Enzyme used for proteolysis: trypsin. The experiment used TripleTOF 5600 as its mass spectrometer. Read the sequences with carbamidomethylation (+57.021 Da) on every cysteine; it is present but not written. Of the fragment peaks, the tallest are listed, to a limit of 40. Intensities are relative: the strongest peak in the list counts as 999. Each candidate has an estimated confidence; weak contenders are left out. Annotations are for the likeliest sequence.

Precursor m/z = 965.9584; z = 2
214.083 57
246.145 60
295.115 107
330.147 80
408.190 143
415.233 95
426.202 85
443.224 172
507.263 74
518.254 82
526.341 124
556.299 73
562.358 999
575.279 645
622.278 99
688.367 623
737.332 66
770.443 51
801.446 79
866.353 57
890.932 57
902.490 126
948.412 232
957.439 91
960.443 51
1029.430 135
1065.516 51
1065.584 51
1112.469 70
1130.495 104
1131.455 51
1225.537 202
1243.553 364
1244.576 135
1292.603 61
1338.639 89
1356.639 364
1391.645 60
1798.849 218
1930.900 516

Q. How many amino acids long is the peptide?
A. 17 residues in total.

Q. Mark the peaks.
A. y2 at 246.145, b2 at 295.115, b3 at 408.190, b4 at 507.263, y5 at 518.254, y6 at 575.279, y7 at 688.367, b6 at 737.332, y8 at 801.446, b7 at 866.353, y9 at 902.490, prec-NH3(2+) at 957.439, b8 at 1029.430, b9-H2O at 1112.469, b10-H2O at 1225.537, b10 at 1243.553, y12-NH3 at 1292.603, b11-H2O at 1338.639, b11 at 1356.639, b16 at 1798.849, prec at 1930.900

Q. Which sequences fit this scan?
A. FM(ox)IVDDEYTIIGSANIN
Posterior probability: 99%

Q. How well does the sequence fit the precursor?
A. Expected m/z 965.9588; deviation -0.4 ppm.

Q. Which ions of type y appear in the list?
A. y2, y5, y6, y7, y8 and y9.

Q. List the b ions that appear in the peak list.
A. b2, b3, b4, b6, b7, b8, b10, b11 and b16.

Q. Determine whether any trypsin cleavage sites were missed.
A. No, none.